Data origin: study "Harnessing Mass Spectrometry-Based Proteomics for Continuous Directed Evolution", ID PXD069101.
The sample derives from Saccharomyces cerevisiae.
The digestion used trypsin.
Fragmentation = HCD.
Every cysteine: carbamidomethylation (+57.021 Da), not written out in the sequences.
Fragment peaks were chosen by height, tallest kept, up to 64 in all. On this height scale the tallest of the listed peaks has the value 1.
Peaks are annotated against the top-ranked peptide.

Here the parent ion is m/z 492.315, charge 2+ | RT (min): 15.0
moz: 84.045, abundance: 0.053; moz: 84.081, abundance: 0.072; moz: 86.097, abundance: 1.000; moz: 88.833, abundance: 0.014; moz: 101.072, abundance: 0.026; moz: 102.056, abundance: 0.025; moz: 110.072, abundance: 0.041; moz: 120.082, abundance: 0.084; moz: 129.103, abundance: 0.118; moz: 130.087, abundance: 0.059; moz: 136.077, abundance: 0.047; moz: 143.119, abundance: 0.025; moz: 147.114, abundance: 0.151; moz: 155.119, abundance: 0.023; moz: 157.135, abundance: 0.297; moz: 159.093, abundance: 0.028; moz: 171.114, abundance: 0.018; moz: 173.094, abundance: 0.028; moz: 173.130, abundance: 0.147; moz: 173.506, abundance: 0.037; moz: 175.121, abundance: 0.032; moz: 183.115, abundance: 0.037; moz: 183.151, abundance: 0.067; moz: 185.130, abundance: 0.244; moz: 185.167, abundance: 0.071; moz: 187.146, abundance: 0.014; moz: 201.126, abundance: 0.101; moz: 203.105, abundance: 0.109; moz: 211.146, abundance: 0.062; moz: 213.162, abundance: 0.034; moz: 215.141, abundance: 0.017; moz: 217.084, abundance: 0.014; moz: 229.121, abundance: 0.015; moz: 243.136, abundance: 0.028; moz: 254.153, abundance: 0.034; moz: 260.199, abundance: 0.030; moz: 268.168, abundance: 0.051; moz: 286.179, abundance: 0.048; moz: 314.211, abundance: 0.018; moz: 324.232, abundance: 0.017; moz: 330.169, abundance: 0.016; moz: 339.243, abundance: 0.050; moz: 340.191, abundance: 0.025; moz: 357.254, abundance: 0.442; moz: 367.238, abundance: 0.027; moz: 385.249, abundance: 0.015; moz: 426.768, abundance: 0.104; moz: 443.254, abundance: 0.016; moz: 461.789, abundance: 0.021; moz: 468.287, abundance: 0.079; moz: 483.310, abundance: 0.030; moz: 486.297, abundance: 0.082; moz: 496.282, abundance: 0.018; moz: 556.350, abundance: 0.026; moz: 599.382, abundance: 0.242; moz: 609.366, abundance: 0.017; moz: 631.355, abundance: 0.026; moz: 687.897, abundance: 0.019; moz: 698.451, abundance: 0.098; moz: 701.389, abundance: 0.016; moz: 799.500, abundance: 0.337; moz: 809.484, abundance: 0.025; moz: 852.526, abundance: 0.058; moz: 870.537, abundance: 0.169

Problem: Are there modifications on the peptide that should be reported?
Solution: Modifications to report: none.

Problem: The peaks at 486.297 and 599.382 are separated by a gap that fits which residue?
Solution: The separation is 113.085, consistent with leucine or isoleucine (L/I) at residue mass 113.084.

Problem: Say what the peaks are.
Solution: 147.11 y1 +K | 260.20 y2 +I | 357.25 y3 +P | 486.30 y4 +E | 599.38 y5 +I | 698.45 y6 +V | 799.50 y7 +T | 870.54 y8 +A | 185.13 b2 +IA | 286.18 b3 +T | 385.25 b4 +V | 129.10 y1-H2O | 130.09 y1-NH3 | 339.24 y3-H2O | 468.29 y4-H2O | 852.53 y8-H2O | 426.77 y8-H2O++ | 268.17 b3-H2O | 367.24 b4-H2O | 609.37 b6-H2O | 157.14 a2 | 483.31 precursor-H2O++ | 173.09 int. AT | 173.13 int. TV-CO | 183.12 int. TV-H2O | 183.15 int. PI-CO | 185.17 int. VI-CO | 201.13 int. TV | 211.15 int. PI | 213.16 int. VI | 215.14 int. IE-CO | 243.14 int. IE | 314.21 int. TVI | 340.19 int. IEP | 443.25 int. TVIE | 84.05 immonium E-H2O | 84.08 immonium K-NH3 | 86.10 immonium L/I | 102.06 immonium E

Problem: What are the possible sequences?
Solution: IATVIEPIK - firm

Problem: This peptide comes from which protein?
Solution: Peptide methionine sulfoxide reductase (MXR1, P40029), residues 146 to 154.